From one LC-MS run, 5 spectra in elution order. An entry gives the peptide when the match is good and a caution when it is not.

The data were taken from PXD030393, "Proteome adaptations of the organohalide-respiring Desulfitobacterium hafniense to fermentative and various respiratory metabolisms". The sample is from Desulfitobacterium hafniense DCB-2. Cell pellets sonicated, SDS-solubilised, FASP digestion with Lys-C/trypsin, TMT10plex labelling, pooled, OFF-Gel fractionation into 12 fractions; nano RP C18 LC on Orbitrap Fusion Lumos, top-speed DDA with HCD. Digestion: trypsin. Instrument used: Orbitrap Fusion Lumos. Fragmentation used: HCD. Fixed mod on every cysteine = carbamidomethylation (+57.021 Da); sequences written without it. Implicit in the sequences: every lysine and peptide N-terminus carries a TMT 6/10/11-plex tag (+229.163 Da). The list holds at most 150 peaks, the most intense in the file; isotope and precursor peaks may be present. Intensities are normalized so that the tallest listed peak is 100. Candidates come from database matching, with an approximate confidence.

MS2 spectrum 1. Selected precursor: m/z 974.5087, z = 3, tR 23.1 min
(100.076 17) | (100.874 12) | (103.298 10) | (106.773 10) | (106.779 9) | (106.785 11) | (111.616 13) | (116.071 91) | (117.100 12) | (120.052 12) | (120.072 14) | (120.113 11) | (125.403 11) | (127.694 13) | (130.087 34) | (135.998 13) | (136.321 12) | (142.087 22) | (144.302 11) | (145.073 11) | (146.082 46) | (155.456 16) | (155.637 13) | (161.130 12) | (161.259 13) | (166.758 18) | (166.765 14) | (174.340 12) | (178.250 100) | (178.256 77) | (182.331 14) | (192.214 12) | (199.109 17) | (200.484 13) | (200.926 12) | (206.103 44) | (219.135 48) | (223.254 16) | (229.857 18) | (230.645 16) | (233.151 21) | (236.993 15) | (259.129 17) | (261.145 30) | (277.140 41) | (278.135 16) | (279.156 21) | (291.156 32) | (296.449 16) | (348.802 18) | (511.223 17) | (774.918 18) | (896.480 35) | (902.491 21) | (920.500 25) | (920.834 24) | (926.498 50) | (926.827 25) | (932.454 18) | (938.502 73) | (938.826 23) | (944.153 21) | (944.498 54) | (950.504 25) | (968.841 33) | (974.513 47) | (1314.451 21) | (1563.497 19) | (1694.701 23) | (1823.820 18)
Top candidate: no reliable match

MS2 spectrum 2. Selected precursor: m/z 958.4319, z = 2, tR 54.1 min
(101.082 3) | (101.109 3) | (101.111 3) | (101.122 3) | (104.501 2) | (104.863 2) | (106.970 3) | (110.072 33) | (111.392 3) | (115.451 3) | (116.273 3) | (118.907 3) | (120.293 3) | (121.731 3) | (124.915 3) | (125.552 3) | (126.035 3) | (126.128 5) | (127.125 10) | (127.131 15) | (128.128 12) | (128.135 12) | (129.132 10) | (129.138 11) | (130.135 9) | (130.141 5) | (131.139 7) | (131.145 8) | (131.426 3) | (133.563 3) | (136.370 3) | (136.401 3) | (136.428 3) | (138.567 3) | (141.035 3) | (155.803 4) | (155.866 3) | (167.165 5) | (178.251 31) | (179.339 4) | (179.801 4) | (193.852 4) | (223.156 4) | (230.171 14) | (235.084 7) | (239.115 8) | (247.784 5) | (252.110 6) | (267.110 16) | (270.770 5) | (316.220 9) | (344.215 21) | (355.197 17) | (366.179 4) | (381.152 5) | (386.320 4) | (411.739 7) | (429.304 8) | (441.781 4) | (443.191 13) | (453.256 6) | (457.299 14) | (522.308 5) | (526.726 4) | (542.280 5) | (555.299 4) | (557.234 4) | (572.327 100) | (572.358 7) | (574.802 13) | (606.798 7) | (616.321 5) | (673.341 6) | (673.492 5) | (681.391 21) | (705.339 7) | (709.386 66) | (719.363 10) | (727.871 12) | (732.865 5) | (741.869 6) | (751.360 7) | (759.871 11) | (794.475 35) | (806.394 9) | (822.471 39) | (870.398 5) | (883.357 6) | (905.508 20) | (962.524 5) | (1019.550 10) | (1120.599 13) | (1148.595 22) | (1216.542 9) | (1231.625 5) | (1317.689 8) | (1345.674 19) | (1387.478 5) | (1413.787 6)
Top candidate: unassigned

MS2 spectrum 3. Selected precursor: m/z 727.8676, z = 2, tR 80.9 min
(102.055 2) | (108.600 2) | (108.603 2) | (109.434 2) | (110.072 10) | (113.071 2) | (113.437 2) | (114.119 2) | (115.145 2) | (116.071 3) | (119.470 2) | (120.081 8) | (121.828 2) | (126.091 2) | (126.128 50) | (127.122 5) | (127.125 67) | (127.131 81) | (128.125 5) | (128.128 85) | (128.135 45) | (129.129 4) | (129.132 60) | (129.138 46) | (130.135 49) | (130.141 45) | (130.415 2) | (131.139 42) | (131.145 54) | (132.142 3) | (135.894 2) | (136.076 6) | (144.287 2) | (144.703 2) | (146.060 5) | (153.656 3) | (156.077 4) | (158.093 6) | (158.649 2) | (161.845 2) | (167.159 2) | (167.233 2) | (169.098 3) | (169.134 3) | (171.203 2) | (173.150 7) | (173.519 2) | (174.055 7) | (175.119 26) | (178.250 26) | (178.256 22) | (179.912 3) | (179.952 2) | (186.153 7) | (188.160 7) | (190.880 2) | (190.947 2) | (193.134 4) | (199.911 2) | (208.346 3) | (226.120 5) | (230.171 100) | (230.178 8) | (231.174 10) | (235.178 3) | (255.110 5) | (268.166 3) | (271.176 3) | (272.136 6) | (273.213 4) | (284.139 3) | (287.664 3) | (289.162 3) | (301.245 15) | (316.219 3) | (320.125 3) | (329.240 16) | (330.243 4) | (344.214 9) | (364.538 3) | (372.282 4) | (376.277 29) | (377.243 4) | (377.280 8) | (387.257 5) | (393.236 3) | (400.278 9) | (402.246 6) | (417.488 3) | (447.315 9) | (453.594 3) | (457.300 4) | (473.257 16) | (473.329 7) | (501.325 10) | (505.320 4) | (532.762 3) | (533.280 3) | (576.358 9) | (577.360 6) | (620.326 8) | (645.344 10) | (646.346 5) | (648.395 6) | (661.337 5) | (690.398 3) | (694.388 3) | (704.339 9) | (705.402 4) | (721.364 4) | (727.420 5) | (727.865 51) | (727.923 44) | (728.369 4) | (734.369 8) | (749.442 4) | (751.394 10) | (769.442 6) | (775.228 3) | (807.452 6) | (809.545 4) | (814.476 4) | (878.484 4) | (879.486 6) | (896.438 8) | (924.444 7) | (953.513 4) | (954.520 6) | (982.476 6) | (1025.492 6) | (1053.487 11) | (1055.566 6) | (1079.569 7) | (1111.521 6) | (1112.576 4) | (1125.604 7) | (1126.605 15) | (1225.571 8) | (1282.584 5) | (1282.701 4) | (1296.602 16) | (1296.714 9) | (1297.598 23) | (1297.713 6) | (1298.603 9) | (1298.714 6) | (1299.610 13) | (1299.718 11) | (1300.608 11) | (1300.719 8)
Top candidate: none found

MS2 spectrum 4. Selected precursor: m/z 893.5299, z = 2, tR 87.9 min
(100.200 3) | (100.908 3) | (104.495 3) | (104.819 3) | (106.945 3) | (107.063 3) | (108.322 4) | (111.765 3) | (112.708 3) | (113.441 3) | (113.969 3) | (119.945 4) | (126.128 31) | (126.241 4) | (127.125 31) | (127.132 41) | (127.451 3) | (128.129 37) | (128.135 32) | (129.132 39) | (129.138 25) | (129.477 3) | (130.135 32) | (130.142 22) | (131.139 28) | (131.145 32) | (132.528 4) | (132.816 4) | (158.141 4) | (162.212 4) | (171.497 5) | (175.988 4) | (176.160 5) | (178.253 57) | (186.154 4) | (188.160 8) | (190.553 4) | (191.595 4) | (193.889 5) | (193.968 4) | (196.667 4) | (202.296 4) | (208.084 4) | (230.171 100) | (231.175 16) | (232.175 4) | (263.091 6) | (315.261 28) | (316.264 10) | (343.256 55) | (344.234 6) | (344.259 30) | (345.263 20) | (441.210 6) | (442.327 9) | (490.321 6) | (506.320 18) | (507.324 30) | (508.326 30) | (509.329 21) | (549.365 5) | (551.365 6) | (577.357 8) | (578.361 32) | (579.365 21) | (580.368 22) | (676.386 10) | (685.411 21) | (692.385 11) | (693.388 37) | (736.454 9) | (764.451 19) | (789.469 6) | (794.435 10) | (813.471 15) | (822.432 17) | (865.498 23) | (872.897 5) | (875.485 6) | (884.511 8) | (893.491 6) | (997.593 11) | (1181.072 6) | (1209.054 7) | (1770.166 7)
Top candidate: LVQDQALLGENK (strong)
Bond coverage: 8 of 11
Source protein: Chromosome partition protein Smc (smc, B8FRR8)
Order not fixed by the main ion series: Q3-D4, G9-E10, N11-K12
Matched peaks: 490.321 (y2); 676.386 (y4); 789.469 (y5); 343.256 (b1); 442.327 (b2); 685.411 (b4); 813.471 (b5); 884.511 (b6); 997.593 (b7); 315.261 (a1); 230.171 (cleaved tag); 126.128 (tag reporter); 127.125 (tag reporter); 127.132 (tag reporter); 128.129 (tag reporter); 128.135 (tag reporter); 129.132 (tag reporter); 129.138 (tag reporter); 130.135 (tag reporter); 130.142 (tag reporter); 131.139 (tag reporter); 131.145 (tag reporter); 231.175 (cleaved tag M+1); 232.175 (cleaved tag M+2); 316.264 (a1 M+1)

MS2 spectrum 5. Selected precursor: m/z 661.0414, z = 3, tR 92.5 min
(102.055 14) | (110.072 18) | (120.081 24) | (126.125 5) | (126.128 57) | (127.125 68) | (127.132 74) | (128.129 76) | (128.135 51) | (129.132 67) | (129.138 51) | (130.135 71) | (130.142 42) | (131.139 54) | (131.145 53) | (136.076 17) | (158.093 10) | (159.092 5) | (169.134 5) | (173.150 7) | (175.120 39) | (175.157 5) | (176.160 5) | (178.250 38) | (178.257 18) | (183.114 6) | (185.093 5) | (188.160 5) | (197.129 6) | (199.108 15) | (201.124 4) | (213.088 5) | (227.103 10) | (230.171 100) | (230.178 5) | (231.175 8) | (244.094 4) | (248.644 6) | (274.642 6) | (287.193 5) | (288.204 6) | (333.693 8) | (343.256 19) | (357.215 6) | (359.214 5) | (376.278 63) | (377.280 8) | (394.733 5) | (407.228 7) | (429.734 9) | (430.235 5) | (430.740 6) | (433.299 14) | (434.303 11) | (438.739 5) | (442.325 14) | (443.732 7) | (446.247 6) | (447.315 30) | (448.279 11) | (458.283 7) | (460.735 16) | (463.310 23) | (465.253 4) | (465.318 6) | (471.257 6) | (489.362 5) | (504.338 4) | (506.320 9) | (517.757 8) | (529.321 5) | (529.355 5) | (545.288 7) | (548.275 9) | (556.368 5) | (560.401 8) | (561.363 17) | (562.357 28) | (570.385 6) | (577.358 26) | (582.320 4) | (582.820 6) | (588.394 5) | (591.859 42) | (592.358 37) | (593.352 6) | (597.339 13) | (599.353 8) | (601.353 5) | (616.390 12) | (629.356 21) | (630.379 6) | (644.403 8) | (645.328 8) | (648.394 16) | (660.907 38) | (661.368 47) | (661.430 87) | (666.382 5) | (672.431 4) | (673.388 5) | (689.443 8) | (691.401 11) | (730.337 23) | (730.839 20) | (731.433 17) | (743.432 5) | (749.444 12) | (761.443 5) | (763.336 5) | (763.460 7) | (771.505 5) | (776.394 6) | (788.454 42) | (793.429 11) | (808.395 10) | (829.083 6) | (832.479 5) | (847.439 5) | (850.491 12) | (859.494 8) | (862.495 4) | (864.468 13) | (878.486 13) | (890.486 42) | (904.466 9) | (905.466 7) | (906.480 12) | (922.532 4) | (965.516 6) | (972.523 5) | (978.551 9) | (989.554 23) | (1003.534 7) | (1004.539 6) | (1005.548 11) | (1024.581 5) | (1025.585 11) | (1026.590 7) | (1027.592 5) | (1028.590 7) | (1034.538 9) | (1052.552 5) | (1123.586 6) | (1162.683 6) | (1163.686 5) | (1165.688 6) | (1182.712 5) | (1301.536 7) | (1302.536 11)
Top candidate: LVSSFSAGNAEEIAK (very strong)
Bond coverage: 11 of 14
Source protein: Fumarate reductase/succinate dehydrogenase flavoprotein domain protein (Dhaf_1624, B8FPE6)
Order not fixed by the main ion series: A7-G8, N9-E11
Matched peaks: 376.278 (y1); 447.315 (y2); 560.401 (y3); 689.443 (y4); 343.256 (b1); 442.325 (b2); 529.355 (b3); 616.390 (b4); 763.460 (b5); 850.491 (b6); 978.551 (b8); 832.479 (b6-H2O); 588.394 (a4); 102.055 (E immonium); 120.081 (F immonium); 230.171 (cleaved tag); 126.125 (tag reporter); 126.128 (tag reporter); 127.125 (tag reporter); 127.132 (tag reporter); 128.129 (tag reporter); 128.135 (tag reporter); 129.132 (tag reporter); 129.138 (tag reporter); 130.135 (tag reporter); 130.142 (tag reporter); 131.139 (tag reporter); 131.145 (tag reporter); 231.175 (cleaved tag M+1); 377.280 (y1 M+1)